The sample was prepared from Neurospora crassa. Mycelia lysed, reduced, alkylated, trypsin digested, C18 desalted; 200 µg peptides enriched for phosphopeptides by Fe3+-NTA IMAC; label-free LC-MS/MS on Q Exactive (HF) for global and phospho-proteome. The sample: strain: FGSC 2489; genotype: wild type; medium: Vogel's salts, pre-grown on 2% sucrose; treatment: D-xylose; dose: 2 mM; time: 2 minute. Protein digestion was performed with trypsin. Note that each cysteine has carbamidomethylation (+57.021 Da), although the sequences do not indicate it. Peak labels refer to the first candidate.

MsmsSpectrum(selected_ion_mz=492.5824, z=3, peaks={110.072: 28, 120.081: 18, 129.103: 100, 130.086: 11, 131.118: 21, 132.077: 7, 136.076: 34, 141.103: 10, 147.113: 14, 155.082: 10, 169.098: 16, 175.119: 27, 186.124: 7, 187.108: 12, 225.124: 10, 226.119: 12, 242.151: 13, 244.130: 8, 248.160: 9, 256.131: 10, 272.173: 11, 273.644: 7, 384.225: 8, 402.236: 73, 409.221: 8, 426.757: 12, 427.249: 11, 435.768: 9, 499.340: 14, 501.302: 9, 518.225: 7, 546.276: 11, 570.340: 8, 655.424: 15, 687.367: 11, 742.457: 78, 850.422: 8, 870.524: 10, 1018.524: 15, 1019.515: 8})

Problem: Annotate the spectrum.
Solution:
  147.113 y1 +K
  248.160 y2 +T
  402.236 y4 +PG
  501.302 y5 +V
  687.367 y7 +GE
  850.422 y8 +Y
  1018.524 y10 +PA
  129.103 y1-H2O
  130.086 y1-NH3
  384.225 y4-H2O
  242.151 y5-H2O 2+
  187.108 a2
  256.131 internal PGT
  518.225 internal PAYGE
  136.076 imm(Y)

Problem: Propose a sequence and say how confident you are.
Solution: VDDKPAYGEVPGTK [high]

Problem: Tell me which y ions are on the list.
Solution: y1, y2, y4, y5, y7, y8 and y10.

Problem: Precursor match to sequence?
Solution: Calculated m/z: 492.5841; error: -3.4 ppm.